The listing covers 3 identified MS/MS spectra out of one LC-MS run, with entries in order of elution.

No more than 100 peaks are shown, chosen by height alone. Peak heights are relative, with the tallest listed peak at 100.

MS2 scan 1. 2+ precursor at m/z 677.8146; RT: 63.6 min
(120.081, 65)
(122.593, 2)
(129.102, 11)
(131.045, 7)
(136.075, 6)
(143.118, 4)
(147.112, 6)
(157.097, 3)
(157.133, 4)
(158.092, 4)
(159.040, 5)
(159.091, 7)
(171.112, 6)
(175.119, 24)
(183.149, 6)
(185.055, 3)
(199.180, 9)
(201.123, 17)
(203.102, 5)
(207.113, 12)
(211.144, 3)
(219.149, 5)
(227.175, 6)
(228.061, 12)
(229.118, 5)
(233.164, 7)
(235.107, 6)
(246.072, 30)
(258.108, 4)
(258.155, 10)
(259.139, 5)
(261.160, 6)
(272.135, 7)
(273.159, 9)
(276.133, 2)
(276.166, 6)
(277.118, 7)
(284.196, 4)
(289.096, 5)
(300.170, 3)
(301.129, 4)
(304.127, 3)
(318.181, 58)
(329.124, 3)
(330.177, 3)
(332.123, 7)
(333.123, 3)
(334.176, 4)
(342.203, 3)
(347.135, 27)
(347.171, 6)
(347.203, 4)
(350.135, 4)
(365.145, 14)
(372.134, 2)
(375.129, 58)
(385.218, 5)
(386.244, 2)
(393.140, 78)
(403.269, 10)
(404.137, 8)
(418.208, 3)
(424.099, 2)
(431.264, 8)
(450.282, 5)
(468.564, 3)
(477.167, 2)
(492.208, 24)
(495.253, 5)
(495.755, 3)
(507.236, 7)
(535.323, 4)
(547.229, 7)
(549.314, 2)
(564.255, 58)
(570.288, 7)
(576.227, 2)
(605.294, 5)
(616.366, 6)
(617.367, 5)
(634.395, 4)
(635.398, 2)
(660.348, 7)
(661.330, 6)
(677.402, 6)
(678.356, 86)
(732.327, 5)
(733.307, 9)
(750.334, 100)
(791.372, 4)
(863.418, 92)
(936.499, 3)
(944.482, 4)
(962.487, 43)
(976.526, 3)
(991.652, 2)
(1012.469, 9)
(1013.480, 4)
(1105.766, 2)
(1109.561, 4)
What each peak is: 175.119 [y1]; 276.166 [y2]; 347.203 [y3]; 507.236 [y4]; 564.255 [y5]; 750.334 [y6]; 863.418 [y7]; 962.487 [y8]; 1109.561 [y9]; 159.040 [b1]; 246.072 [b2]; 393.140 [b3]; 492.208 [b4]; 605.294 [b5]; 791.372 [b6]; 158.092 [y1-NH3]; 258.155 [y2-H2O]; 259.139 [y2-NH3]; 330.177 [y3-NH3]; 547.229 [y5-NH3]; 732.327 [y6-H2O]; 733.307 [y6-NH3]; 944.482 [y8-H2O]; 228.061 [b2-H2O]; 375.129 [b3-H2O]; 131.045 [a1]; 365.145 [a3]; 207.113 [internal SF-CO]; 235.107 [internal SF]; 289.096 [internal GC[+57.0215]A]; 300.170 [internal IW]; 333.123 [internal C[+57.0215]AT]; 334.176 [internal SFV]; 404.137 [internal WGC[+57.0215]]; 120.081 [imm F]; 159.091 [imm W]
First choice: [+43.0058]-DSFVIWGC[+57.0215]ATR
Chance of being right: 99%
Bond coverage: 10 of 10

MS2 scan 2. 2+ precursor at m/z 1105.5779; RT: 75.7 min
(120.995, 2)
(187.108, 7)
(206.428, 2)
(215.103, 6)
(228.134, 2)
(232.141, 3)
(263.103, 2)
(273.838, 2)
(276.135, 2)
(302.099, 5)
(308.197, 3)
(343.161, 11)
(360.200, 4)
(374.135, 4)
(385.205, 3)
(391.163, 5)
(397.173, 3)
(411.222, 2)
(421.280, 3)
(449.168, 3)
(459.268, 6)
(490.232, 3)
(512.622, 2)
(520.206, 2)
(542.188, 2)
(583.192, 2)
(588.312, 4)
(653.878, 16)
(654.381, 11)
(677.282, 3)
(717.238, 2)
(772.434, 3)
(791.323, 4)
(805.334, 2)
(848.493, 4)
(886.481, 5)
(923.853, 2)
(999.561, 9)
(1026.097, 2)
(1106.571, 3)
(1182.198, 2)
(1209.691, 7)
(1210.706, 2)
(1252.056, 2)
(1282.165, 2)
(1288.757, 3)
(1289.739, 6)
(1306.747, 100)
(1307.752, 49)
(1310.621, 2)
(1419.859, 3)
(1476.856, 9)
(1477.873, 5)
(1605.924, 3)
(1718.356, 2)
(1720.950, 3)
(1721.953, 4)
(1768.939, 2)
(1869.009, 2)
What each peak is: 232.141 [y2]; 360.200 [y3]; 459.268 [y4]; 588.312 [y5]; 772.434 [y7]; 886.481 [y8]; 999.561 [y9]; 1209.691 [y11]; 1306.747 [y12]; 653.878 [y12++]; 1476.856 [y14]; 1720.950 [y16]; 215.103 [b2]; 343.161 [b3]; 490.232 [b4]; 791.323 [b7]; 1288.757 [y12-H2O]; 1289.739 [y12-NH3]; 187.108 [a2]; 228.134 [internal VQ]; 263.103 [internal FD]; 276.135 [internal QF]; 302.099 [internal DEG]; 308.197 [internal LPP]; 391.163 [internal QFD]; 421.280 [internal LPPI]; 449.168 [internal FDEG]; 520.206 [internal QFDE]; 654.381 [y12++ iso1]; 1307.752 [y12 iso1]; 1721.953 [y16 iso1]
First choice: DVQFDEGLPPILNALEVQGR
Chance of being right: 99%
Bond coverage: 14 of 19

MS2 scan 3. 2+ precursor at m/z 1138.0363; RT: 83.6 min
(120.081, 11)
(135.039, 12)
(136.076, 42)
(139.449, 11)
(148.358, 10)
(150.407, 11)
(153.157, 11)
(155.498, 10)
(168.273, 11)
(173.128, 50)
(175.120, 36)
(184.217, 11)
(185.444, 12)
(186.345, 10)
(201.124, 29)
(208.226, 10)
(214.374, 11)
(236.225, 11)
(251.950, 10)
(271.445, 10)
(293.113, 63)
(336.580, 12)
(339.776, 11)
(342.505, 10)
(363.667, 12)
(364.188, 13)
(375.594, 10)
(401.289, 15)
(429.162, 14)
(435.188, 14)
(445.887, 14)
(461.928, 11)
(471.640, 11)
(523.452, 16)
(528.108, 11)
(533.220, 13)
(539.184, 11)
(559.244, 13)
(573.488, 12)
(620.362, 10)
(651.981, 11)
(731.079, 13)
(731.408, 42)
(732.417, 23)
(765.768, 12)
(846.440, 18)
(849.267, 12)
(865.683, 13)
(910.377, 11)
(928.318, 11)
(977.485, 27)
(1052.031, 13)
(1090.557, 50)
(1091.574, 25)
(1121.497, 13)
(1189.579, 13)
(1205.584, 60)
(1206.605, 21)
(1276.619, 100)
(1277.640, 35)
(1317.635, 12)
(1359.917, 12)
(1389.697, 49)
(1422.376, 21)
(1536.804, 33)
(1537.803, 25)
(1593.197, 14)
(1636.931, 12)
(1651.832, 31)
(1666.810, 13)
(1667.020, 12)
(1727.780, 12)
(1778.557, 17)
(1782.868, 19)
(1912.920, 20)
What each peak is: 175.120 [y1]; 401.289 [y3]; 731.408 [y6]; 846.440 [y7]; 977.485 [y8]; 1090.557 [y9]; 1205.584 [y10]; 1276.619 [y11]; 1389.697 [y12]; 1536.804 [y13]; 1651.832 [y14]; 1782.868 [y15]; 201.124 [b2]; 364.188 [b3]; 173.128 [a2]; 293.113 [internal YE]; 539.184 [internal YEMD]; 120.081 [imm F]; 136.076 [imm Y]; 732.417 [y6 iso1]; 1537.803 [y13 iso1]
First choice: TVYEMDFLADLMDNSELIR
Chance of being right: 99%
Bond coverage: 14 of 18

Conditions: Species sampled: Homo sapiens. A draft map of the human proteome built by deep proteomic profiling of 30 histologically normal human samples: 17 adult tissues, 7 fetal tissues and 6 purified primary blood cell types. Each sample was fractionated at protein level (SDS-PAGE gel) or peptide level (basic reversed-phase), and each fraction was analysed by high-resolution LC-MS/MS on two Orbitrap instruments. Sample conditions: clinical group: histologically normal; time: adult; material: monocytes; extract: basic reversed-phase peptide fractionation; method: basic reversed-phase fractionation, LTQ Orbitrap Elite; fraction: 23. Tandem mass spectra were obtained by HCD.